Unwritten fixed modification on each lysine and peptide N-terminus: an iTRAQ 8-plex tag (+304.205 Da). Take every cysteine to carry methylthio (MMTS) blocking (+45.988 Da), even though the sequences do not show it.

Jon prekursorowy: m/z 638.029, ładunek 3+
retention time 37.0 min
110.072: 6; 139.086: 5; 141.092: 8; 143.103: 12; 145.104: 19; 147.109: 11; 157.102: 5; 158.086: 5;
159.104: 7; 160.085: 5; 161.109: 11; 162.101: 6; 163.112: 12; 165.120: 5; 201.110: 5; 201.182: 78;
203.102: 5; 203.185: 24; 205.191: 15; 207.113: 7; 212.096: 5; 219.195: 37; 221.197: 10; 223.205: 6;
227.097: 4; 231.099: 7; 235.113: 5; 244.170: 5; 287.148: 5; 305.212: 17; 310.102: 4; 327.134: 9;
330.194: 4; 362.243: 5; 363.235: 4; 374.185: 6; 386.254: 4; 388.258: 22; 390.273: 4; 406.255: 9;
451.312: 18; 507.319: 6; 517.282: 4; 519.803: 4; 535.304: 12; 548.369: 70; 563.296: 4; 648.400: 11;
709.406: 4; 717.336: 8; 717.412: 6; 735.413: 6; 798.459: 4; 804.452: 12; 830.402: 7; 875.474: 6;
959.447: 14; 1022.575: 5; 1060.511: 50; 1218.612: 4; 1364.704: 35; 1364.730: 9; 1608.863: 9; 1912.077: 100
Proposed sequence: TEISFRPNDPK, 99%
Modifications: only the fixed ones
Elemental formula: C71[13C]14H138N22[15N]2O25
Explained intensity: 35%
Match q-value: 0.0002
Source protein: Sodium/potassium-transporting ATPase subunit beta-1 (ATP1B1, P05026)
Peak assignments: tag ion = 305.212, b1 = 406.255, y1 = 451.312, b2-H2O = 517.282, b6 2+ = 519.803, b2 = 535.304, y2 = 548.369, b3 = 648.400, b4-H2O = 717.412, b4 = 735.413, b9 = 1364.704, prec = 1912.077

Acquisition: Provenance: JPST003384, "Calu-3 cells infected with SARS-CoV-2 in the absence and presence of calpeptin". Derived from Homo sapiens. Recorded for this sample: strain: Calu-3; material: cells. Peptides were generated by digestion with trypsin. The instrument in this experiment was TripleTOF 5600.